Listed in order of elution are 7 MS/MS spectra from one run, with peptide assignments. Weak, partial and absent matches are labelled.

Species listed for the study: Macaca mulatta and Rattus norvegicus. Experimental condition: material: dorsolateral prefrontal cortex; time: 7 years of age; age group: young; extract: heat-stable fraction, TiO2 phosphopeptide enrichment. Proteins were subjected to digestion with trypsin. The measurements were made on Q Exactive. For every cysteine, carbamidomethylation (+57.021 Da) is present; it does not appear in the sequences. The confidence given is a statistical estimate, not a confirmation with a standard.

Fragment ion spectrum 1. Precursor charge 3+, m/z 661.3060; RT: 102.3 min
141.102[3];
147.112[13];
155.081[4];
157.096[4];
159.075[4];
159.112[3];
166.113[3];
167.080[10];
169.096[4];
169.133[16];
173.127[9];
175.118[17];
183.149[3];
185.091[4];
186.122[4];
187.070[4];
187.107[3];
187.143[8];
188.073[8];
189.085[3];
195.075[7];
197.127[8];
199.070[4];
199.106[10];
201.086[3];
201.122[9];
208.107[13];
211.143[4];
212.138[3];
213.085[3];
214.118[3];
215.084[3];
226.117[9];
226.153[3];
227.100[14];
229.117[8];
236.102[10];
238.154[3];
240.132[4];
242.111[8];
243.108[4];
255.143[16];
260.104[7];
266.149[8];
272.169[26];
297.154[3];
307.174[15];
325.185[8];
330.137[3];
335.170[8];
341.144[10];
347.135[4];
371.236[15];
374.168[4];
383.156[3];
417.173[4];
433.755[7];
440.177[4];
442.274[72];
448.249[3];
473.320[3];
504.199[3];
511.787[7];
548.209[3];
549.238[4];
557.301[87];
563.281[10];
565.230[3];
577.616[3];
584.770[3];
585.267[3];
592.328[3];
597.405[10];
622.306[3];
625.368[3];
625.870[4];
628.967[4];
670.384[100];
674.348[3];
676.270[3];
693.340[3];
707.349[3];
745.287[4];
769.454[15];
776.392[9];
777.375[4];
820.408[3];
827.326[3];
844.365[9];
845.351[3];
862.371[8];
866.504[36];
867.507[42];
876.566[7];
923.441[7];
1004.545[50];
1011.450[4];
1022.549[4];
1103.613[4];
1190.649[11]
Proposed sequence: AGMSSNQSVSS[Phospho]PVLDAVPR
Match confidence: toss-up
Could also be: AGMSSNQSVS[Phospho]SPVLDAVPR (toss-up)
Observed mass: 1980.896 Da
Assigned peaks under the best match: 670.384 -> y6, 557.301 -> y5, 442.274 -> y4, 866.504 -> y8, 272.169 -> y2, 175.118 -> y1, 169.133 -> int(PV-CO), 255.143 -> y2-NH3, 769.454 -> y7, 371.236 -> y3, 844.365 -> b9-H2O, 201.122 -> int(LD-CO), 197.127 -> int(PV), 862.371 -> b9, 229.117 -> int(LD), 511.787 -> y10-H3PO4^2+, 433.755 -> y8^2+, 260.104 -> b3, 745.287 -> b8-H2O, 347.135 -> b4, 417.173 -> int(SSNQ), 1022.549 -> y10-H3PO4, 186.122 -> y3^2+, 169.096 -> int(SV-H2O), 159.075 -> int(DA-CO), 187.070 -> int(DA), 243.108 -> int(NQ), 187.107 -> int(SV), 159.112 -> int(SV-CO), 330.137 -> int(SNQ), 548.209 -> b6, 676.270 -> b7

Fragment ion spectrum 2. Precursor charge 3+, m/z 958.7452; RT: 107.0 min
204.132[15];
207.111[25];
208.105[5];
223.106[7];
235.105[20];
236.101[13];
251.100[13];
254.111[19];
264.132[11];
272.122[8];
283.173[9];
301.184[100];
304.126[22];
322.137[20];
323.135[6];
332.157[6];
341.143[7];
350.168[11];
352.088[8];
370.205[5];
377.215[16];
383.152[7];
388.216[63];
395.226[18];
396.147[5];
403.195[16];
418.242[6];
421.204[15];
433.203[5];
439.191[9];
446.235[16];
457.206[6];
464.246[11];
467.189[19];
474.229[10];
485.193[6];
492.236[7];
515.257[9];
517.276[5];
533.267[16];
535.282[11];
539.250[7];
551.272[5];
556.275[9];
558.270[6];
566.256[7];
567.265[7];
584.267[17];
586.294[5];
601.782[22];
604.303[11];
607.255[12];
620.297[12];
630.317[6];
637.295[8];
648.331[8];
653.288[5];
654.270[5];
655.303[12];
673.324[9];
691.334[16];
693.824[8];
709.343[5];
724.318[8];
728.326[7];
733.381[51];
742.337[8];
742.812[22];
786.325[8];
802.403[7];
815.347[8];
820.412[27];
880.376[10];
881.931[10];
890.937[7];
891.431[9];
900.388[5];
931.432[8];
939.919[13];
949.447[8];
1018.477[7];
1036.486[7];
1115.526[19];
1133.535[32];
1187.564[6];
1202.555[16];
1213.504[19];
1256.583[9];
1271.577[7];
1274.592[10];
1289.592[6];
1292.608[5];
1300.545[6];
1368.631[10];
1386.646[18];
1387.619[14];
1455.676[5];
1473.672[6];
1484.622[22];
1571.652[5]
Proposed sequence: AYSYVASSS[Phospho]PPLSPSS[Phospho]PSESPTFSPGK
Match confidence: toss-up
Could also be: AYSYVASSS[Phospho]PPLSPSSPS[Phospho]ESPTFSPGK (long shot); AYSYVASSS[Phospho]PPLSPSSPSES[Phospho]PTFSPGK (long shot); AYSYVASS[Phospho]SPPLSPSS[Phospho]PSESPTFSPGK (long shot)
Observed mass: 2873.214 Da
Assigned peaks under the best match: 301.184 -> y3, 388.216 -> y4, 733.381 -> y7, 1133.535 -> y11, 820.412 -> y8, 207.111 -> a2, 601.782 -> y12-H3PO4^2+, 304.126 -> b3-H2O, 1484.622 -> y14, 742.812 -> y14^2+, 322.137 -> b3, 235.105 -> b2, 254.111 -> int(SPS-H2O), 1115.526 -> y11-H2O, 467.189 -> b4-H2O, 395.226 -> int(PPLS), 1386.646 -> y14-H3PO4, 584.267 -> b5, 1202.555 -> y12-H3PO4, 204.132 -> y2, 421.204 -> int(SYVA), 251.100 -> int(YS), 939.919 -> y18^2+, 655.303 -> b6, 535.282 -> y5, 350.168 -> int(SYV), 891.431 -> y18-H3PO4^2+ 13C, 556.275 -> a5, 283.173 -> y3-H2O, 352.088 -> int(SS[Phospho]P), 637.295 -> b6-H2O, 949.447 -> y9, 272.122 -> int(SPS), 724.318 -> b7-H2O, 742.337 -> b7, 786.325 -> y15^2+, 693.824 -> y14-H3PO4^2+, 1036.486 -> y10, 223.106 -> int(YS-CO), 1018.477 -> y10-H2O, 890.937 -> y18-H3PO4^2+, 802.403 -> y8-H2O, 566.256 -> b5-H2O, 457.206 -> a4, 485.193 -> b4, 558.270 -> y11-H2O^2+, 332.157 -> int(FSP), 1300.545 -> y12, 1473.672 -> y15-H3PO4, 1289.592 -> y13-H3PO4, 517.276 -> y5-H2O, 1571.652 -> y15, 370.205 -> y4-H2O, 433.203 -> int(SPTF), 1292.608 -> b13-H3PO4

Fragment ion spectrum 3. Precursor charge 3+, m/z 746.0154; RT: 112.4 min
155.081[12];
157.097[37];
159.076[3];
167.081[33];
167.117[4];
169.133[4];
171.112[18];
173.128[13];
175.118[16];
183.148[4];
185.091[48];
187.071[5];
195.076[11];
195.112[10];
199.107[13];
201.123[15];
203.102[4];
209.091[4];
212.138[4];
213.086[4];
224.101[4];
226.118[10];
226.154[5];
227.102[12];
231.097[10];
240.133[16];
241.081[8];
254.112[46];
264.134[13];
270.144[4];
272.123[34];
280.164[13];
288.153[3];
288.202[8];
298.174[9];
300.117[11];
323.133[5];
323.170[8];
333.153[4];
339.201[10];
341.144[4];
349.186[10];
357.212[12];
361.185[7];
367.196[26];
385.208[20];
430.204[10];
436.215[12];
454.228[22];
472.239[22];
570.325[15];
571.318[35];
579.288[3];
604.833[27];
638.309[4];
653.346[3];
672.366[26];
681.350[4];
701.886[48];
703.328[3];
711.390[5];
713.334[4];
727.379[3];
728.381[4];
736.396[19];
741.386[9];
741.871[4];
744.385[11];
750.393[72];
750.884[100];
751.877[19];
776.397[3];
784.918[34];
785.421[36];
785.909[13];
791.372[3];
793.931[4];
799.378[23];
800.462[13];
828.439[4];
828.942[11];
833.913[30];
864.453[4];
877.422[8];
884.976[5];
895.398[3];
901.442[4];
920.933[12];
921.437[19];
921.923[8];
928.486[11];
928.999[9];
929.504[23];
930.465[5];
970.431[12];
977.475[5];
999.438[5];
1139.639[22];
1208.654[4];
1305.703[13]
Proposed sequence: SPSLSPS[Phospho]PPS[Phospho]PIEKTPLGER
Match confidence: toss-up
Could also be: SPSLSPS[Phospho]PPS[Phospho]PLEKTPLGER (toss-up)
Observed mass: 2235.024 Da
Assigned peaks under the best match: 701.886 -> y13-H3PO4^2+, 185.091 -> b2, 254.112 -> b3-H2O, 157.097 -> a2, 571.318 -> y5, 272.123 -> b3, 167.081 -> b2-H2O, 833.913 -> y15-H3PO4^2+, 604.833 -> y11-H3PO4^2+, 672.366 -> y6, 367.196 -> b4-H2O, 929.504 -> y8, 472.239 -> b5, 454.228 -> b5-H2O, 1139.639 -> y10, 385.208 -> b4, 171.112 -> int(LG), 175.118 -> y1, 570.325 -> y10^2+, 201.123 -> int(SL), 800.462 -> y7, 280.164 -> int(PSL-H2O), 1305.703 -> y12-H3PO4, 173.128 -> int(SL-CO), 199.107 -> int(TP), 357.212 -> a4, 195.112 -> int(PP), 298.174 -> int(PSL), 877.422 -> y16-H3PO4^2+, 361.185 -> y3, 187.071 -> int(GE), 167.117 -> int(PP-CO), 741.871 -> y13-H2O^2+, 270.144 -> int(SLS-H2O), 638.309 -> b7-H3PO4, 1208.654 -> y11-H3PO4, 159.076 -> int(GE-CO), 288.153 -> int(SLS)

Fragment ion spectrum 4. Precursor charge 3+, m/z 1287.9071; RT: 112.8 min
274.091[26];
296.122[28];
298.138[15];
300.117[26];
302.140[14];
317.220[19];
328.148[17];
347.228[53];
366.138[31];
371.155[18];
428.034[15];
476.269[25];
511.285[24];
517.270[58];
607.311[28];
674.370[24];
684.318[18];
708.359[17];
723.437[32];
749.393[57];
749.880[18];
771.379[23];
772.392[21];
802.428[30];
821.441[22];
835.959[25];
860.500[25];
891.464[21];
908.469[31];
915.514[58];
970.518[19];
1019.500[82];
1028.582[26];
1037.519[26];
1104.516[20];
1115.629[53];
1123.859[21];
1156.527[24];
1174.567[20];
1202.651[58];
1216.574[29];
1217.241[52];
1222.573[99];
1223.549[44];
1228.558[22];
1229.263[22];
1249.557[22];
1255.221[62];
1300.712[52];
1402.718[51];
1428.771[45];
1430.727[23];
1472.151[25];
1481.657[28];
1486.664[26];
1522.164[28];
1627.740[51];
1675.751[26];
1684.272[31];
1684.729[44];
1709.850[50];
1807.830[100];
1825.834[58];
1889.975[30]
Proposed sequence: VAKPDLVHQEAVDKEESYES[Phospho]S[Phospho]GEHESLTMESLK
Match confidence: long shot
Could also be: VAKPDLVHQEAVDKEES[Phospho]YES[Phospho]SGEHESLTMESLK (long shot); VAKPDLVHQEAVDKEES[Phospho]YESS[Phospho]GEHESLTMESLK (long shot); VAKPDLVHQEAVDKEES[Phospho]Y[Phospho]ESSGEHESLTMESLK (long shot)
Observed mass: 3860.699 Da
Assigned peaks under the best match: 1019.500 -> y9-H2O, 1255.221 -> prec-H3PO4^3+, 347.228 -> y3, 1402.718 -> b13, 723.437 -> b7, 908.469 -> y8, 607.311 -> y5, 1037.519 -> y9, 476.269 -> y4, 1472.151 -> b26-H3PO4^2+, 860.500 -> b8, 511.285 -> b5, 821.441 -> y7, 1174.567 -> y10, 708.359 -> y6

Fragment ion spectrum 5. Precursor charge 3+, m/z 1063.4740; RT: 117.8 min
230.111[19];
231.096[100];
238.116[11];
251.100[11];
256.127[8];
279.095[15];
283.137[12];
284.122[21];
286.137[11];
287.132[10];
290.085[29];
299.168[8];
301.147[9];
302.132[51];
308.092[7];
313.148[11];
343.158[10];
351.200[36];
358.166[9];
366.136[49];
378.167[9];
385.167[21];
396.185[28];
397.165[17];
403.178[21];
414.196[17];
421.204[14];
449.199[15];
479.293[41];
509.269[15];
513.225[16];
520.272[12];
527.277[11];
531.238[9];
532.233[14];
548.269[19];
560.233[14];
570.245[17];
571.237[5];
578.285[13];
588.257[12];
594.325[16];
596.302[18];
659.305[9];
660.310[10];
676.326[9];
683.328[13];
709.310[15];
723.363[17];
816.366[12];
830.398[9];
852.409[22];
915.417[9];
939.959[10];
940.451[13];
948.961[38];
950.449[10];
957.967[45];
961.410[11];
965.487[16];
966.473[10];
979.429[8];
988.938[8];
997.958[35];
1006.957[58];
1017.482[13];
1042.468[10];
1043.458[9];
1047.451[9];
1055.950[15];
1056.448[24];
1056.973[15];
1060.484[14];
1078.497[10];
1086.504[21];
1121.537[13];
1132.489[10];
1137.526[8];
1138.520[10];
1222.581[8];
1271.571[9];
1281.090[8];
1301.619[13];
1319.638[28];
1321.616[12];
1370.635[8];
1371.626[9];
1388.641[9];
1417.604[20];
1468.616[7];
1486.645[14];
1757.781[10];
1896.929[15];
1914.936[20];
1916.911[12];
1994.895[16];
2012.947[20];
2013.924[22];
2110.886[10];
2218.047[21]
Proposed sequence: TEATQGLDYVPSAGTIS[Phospho]PTSS[Phospho]LEEDKGFK
Match confidence: likely
Could also be: TEATQGLDYVPSAGTIS[Phospho]PTS[Phospho]SLEEDKGFK (long shot)
Observed mass: 3187.400 Da
Assigned peaks under the best match: 231.096 -> b2, 1006.957 -> y19-H3PO4^2+, 302.132 -> b3, 479.293 -> y4, 351.200 -> y3, 1319.638 -> y12-H3PO4, 1056.448 -> y19^2+ 13C, 852.409 -> y7, 284.122 -> b3-H2O, 385.167 -> b4-H2O, 403.178 -> b4, 1417.604 -> y12, 230.111 -> int(TQ), 570.245 -> b6-H2O, 723.363 -> y6, 414.196 -> int(QGLD), 594.325 -> y5, 513.225 -> b5-H2O, 965.487 -> y8, 1055.950 -> y19^2+, 449.199 -> int(GLDY), 709.310 -> y12^2+, 279.095 -> int(DY), 1486.645 -> y13-H3PO4, 1060.484 -> b10-H2O, 1121.537 -> y10-H3PO4, 683.328 -> b7-H2O, 283.137 -> int(ATQ-H2O), 816.366 -> b8, 588.257 -> b6, 527.277 -> int(PSAGTI), 238.116 -> int(PSA-H2O), 286.137 -> int(GLD), 313.148 -> int(PSAG), 961.410 -> b9-H2O, 251.100 -> int(DY-CO), 1078.497 -> b10, 1132.489 -> y9, 1757.781 -> y16-H3PO4, 2110.886 -> y19, 287.132 -> int(TQG), 358.166 -> int(ATQG), 531.238 -> b5, 301.147 -> int(ATQ), 979.429 -> b9, 299.168 -> int(QGL), 1222.581 -> y11-H3PO4, 256.127 -> int(PSA)

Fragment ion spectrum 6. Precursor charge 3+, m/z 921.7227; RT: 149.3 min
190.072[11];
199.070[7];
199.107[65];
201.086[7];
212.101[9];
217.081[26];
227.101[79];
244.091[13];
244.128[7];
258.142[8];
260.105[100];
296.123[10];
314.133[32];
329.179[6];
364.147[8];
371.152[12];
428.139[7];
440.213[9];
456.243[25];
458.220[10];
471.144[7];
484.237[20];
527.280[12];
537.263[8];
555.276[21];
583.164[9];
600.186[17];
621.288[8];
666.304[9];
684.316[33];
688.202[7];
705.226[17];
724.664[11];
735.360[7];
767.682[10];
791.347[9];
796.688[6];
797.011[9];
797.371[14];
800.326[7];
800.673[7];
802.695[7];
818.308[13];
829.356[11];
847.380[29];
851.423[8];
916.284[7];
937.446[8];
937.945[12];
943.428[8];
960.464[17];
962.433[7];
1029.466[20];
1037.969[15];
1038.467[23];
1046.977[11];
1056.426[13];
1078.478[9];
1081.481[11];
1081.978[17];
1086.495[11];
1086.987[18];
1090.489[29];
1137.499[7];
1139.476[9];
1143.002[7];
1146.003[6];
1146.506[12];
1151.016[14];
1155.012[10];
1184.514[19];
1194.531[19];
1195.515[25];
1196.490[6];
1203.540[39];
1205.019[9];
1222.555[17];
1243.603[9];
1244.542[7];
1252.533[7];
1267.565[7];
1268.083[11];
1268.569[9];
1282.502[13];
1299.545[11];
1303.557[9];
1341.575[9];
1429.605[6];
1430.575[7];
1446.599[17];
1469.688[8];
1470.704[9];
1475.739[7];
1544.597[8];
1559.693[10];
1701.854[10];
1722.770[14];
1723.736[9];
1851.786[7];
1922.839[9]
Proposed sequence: MGAPESGLAEYLFDKHTLGDS[Phospho]DNES
Match confidence: likely
Could also be: MGAPESGLAEYLFDKHTLGDSDNES[Phospho] (long shot)
Observed mass: 2762.146 Da
Assigned peaks under the best match: 260.105 -> b3, 1203.540 -> y22-H3PO4^2+, 1090.489 -> y20-H3PO4^2+, 217.081 -> y2-H2O, 555.276 -> int(PESGLA), 1184.514 -> y11-H3PO4, 705.226 -> y7-H3PO4, 1446.599 -> y13-H3PO4, 1722.770 -> y15-H3PO4, 1056.426 -> y10-H3PO4, 1282.502 -> y11, 818.308 -> y8-H3PO4, 829.356 -> y14^2+, 1299.545 -> y12-H3PO4, 1046.977 -> y19-H3PO4^2+, 1155.012 -> y21-H3PO4^2+, 1559.693 -> y14-H3PO4, 1922.839 -> y17-H3PO4, 1139.476 -> y20^2+, 943.428 -> b10, 1544.597 -> y13, 1252.533 -> y22^2+, 916.284 -> y8, 1851.786 -> y16-H3PO4, 1267.565 -> y24-H3PO4^2+

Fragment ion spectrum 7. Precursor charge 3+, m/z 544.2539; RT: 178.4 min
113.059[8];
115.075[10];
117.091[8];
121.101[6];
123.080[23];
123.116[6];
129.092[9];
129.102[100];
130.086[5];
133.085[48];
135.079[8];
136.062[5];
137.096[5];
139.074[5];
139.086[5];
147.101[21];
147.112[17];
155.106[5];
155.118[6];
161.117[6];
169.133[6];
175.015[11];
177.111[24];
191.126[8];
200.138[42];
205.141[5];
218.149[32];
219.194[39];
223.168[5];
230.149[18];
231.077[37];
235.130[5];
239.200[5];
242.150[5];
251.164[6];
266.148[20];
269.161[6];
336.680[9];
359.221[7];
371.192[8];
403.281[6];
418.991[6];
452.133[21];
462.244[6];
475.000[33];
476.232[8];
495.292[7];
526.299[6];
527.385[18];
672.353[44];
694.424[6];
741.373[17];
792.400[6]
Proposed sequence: AKS[Phospho]PVTKS[Phospho]PVEEAK
Match confidence: very likely
Could also be: AKSPVT[Phospho]KS[Phospho]PVEEAK (long shot)
Monoisotopic mass: 1629.7416 Da
Observed mass: 1629.740 Da
Assigned peaks under the best match: 129.102 -> y1-H2O, 672.353 -> y6, 200.138 -> b2, 218.149 -> y2, 741.373 -> y7-H3PO4, 147.112 -> y1, 336.680 -> y6^2+, 476.232 -> y4, 371.192 -> y7-H3PO4^2+, 792.400 -> b7, 694.424 -> b7-H3PO4, 269.161 -> b3-H3PO4, 130.086 -> y1-NH3